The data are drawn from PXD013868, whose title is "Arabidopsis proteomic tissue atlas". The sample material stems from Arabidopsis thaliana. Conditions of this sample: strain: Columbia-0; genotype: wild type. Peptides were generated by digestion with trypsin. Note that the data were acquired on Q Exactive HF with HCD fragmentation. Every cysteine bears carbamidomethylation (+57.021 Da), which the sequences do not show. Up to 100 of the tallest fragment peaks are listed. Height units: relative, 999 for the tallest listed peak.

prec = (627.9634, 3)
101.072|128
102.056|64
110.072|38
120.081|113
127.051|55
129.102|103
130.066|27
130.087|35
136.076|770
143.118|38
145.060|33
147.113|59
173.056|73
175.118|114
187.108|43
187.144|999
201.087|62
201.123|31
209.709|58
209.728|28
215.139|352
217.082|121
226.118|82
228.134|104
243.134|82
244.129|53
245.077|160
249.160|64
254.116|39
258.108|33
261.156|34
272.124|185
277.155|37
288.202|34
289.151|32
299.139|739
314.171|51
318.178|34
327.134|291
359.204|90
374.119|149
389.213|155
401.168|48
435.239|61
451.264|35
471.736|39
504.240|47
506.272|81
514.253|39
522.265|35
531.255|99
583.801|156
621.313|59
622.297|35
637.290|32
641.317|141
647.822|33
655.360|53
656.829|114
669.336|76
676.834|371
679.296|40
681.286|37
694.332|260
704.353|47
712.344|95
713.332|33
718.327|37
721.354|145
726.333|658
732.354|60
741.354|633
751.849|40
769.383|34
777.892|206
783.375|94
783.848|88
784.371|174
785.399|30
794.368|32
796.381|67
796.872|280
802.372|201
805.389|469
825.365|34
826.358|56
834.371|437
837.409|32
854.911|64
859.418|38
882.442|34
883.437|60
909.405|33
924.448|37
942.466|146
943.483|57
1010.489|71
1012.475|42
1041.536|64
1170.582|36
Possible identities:
- GDVQEADRPEEGFYIR as its M+1 isotope | 90%
- TLTDPQRDEFEDM[Oxidation]LR | 5%
The fragments do not clearly separate these candidates.
Modifications: none; Elemental formula: C81H121N23O29; Explained intensity: 32%; Bonds covered: 11 of 15; Precursor neutral mass: 1880.868 Da (M+1 peak)
Peak annotations under the best match: 175.12 is y1; 288.20 is y2; 451.26 is y3; 655.36 is y5; 1010.49 is y8; 583.80 is y9(2+); 641.32 is y10(2+); 676.83 is y11(2+); 741.35 is y12(2+); 805.39 is y13(2+); 854.91 is y14(2+); 173.06 is b2; 272.12 is b3; 732.35 is y12-18(2+); 796.38 is y13-18(2+); 796.87 is y13-17(2+); 254.12 is b3-18; 145.06 is a2; 244.13 is a3; 101.07 is Q immonium; 102.06 is E immonium; 120.08 is F immonium; 136.08 is Y immonium